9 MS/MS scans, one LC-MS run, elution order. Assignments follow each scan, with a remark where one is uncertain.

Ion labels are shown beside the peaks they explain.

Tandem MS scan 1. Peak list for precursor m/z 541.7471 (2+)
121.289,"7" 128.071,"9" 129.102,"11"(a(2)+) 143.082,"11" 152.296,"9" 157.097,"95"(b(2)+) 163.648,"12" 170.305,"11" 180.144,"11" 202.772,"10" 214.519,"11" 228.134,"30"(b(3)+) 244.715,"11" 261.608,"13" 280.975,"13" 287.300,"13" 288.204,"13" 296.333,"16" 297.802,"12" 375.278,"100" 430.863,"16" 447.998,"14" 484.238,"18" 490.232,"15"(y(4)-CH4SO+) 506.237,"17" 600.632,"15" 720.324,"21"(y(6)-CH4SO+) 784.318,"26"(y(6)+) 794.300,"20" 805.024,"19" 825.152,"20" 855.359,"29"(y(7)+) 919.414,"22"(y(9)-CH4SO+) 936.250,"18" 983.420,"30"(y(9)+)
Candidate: VGAATEMEM[Oxidation]K
Estimated probability: 0.50
Lower-ranked matches: VGAATEM[Oxidation]EMK (0.40)
The doubt is over which residue is modified.
Taxon: Candidatus Thiodictyon; Measured neutral mass: 1081.480 Da

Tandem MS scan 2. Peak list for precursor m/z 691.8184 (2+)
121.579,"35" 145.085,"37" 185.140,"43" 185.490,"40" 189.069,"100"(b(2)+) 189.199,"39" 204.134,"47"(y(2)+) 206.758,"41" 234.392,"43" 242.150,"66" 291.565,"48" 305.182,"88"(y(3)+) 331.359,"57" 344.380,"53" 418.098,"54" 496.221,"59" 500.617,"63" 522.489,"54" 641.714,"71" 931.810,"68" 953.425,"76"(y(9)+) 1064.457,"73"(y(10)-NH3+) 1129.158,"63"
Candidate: GMIQGM[Oxidation]EDTVTGK
Estimated probability: 0.90
Lower-ranked matches: none
Elemental formula: C55H95N15O22S2; Explained intensity: 29%; Bond coverage: 4 of 12; Taxon: Candidatus Thiodictyon; Measured neutral mass: 1381.622 Da; Stretches of unproven order: G1-M2, I3-Q4, G5-V10, G12-K13

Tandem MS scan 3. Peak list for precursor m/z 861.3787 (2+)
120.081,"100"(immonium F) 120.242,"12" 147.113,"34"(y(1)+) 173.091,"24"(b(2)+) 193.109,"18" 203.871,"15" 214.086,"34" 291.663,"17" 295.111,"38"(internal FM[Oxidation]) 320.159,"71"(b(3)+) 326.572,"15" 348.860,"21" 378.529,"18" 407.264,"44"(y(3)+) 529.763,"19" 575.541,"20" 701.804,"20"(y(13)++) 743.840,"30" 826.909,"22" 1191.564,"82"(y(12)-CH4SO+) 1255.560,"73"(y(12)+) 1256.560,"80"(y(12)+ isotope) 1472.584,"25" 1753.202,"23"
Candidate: TAFM[Oxidation]GGDGM[Oxidation]QSAEFLK
Estimated probability: 0.90
Lower-ranked matches: none
Elemental formula: C73H112N18O26S2; Explained intensity: 66%; Bond coverage: 5 of 15; Taxon: Candidatus Thiodictyon; Measured neutral mass: 1720.743 Da; Stretches of unproven order: T1-A2, G5-E13, F14-L15

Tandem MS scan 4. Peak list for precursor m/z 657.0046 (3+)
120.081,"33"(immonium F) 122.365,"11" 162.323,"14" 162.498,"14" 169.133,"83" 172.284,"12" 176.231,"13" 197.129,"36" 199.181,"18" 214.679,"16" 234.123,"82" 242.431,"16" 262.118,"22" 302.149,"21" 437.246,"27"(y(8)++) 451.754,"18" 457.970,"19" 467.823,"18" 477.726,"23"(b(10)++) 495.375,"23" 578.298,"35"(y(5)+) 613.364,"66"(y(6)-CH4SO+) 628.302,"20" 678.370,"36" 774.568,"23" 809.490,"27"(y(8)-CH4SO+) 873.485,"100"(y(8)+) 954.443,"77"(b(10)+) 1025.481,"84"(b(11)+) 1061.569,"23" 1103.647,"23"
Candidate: DAFGHAQLGGAAPVVANM[Oxidation]VK
Estimated probability: 0.60
Lower-ranked matches: none
Measured neutral mass: 1967.992 Da

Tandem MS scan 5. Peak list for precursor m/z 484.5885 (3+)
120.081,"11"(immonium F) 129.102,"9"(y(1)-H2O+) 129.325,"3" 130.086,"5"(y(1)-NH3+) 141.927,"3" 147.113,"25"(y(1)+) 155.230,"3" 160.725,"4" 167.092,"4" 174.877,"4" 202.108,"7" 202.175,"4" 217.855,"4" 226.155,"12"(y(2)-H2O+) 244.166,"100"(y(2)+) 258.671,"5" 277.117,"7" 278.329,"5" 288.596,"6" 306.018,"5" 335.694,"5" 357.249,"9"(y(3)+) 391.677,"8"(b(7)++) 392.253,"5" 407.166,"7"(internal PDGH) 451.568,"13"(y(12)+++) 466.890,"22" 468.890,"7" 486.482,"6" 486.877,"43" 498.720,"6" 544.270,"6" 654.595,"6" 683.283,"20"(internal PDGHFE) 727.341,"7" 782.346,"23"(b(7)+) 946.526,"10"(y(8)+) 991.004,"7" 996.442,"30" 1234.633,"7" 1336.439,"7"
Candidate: VPDGHFEVVDIPK
Estimated probability: 0.90
Lower-ranked matches: none
Elemental formula: C67H102N16O20; Explained intensity: 53%; Bond coverage: 6 of 12; Taxon: Candidatus Thiodictyon; Measured neutral mass: 1450.744 Da; Stretches of unproven order: P2-H5, F6-E7, V8-D10

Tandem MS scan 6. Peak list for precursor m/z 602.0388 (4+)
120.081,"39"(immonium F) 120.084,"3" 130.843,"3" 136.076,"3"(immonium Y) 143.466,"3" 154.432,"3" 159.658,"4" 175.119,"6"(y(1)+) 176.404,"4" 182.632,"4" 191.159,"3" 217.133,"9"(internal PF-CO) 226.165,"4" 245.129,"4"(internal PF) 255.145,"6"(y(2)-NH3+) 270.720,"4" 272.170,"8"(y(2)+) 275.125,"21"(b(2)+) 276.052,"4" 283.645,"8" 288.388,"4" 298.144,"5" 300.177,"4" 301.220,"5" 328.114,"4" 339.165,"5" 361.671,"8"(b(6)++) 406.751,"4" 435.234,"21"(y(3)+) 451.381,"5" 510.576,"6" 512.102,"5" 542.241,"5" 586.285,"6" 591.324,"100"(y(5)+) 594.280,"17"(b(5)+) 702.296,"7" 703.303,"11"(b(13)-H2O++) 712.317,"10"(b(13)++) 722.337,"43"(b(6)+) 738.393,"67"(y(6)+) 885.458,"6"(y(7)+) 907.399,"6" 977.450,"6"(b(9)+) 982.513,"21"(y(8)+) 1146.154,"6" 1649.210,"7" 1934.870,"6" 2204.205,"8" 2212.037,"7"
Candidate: HHYGVQPSATTEDPFFGVYPR
Estimated probability: 0.99
Lower-ranked matches: none
Elemental formula: C111H153N29O32; Explained intensity: 72%; Bond coverage: 11 of 20; Taxon: Candidatus Thiodictyon; Measured neutral mass: 2404.126 Da; Stretches of unproven order: Y3-V5, P7-A9, T10-D13, G17-V18

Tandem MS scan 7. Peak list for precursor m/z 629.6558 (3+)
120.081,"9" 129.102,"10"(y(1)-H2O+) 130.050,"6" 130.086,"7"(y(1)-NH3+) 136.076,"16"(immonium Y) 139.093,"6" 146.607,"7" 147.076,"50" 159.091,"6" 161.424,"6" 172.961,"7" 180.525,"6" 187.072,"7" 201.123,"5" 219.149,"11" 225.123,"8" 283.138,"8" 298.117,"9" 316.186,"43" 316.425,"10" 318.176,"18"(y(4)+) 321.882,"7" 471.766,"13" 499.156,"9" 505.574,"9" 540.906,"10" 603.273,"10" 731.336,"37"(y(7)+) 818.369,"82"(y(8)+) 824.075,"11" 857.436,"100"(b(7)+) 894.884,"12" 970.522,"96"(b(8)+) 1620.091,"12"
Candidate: ITLREEDLVSSYYGGGK
Estimated probability: 0.90
Lower-ranked matches: none
Elemental formula: C83H131N21O29; Explained intensity: 55%; Bond coverage: 5 of 16; Taxon: Candidatus Thiodictyon; Measured neutral mass: 1885.946 Da; Stretches of unproven order: I1-D7, S11-Y13, G14-K17

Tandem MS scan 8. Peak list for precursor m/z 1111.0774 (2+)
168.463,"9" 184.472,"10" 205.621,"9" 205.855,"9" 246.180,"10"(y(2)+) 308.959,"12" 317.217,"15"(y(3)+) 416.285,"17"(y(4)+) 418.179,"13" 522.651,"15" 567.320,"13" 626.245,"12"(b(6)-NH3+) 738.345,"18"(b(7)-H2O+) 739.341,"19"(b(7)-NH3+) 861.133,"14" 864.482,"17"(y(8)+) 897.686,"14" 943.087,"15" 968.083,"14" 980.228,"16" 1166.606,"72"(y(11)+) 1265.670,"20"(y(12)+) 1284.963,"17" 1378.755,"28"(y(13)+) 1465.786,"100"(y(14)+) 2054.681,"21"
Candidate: NGQQTNISLVNTSADYVVAVK
Estimated probability: 0.90
Lower-ranked matches: none
Elemental formula: C95H157N27O34; Explained intensity: 62%; Bond coverage: 8 of 20; Taxon: Candidatus Thiodictyon; Measured neutral mass: 2220.140 Da; Stretches of unproven order: N1-I7, N11-S13, A14-V17, V20-K21

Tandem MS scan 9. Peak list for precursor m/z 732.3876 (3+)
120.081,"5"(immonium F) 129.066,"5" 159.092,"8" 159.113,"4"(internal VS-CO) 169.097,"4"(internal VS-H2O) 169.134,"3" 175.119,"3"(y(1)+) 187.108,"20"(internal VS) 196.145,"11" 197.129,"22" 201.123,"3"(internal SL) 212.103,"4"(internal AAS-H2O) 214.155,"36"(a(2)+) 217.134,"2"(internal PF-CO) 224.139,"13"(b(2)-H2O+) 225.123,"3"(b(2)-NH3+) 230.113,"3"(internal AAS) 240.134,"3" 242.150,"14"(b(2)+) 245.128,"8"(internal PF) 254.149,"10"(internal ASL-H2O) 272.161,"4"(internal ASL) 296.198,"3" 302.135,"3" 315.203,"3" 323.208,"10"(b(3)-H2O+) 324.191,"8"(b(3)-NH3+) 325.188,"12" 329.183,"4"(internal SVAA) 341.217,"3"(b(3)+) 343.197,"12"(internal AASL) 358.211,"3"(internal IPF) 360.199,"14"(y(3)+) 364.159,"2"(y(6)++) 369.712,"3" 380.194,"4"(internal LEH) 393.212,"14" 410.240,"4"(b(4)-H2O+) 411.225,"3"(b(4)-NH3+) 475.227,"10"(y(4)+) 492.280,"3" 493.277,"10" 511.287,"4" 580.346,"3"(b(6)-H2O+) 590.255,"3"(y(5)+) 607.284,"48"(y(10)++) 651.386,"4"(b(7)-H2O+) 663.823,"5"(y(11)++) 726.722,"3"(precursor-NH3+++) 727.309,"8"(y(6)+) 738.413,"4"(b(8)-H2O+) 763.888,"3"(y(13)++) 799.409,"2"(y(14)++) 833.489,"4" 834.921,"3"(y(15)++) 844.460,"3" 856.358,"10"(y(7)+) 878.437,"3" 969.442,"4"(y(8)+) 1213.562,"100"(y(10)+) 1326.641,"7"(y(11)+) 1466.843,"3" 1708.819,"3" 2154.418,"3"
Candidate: QIVSVAASLIPFLEHDDANR
Estimated probability: 0.99
Lower-ranked matches: none
Elemental formula: C97H155N27O31; Explained intensity: 77%; Bond coverage: 14 of 19; Taxon: Candidatus Thiodictyon; Measured neutral mass: 2194.141 Da; Stretches of unproven order: Q1-I2, S4-V5, S8-L9, P11-F12, A18-N19

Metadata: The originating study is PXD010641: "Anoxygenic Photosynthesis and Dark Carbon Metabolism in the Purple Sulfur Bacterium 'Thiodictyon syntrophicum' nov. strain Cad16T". Organism: Candidatus Thiodictyon syntrophicum str. Cad16. Sample conditions: strain: Cad16T; genome: GCA_002813775.1; material: cells from in situ dialysis bag culture; medium: autotrophic Pfennig's medium II; setting: Lake Cadagno chemocline, in situ. Enzymatic digestion was performed using trypsin. How were the spectra acquired? On Q Exactive, using HCD.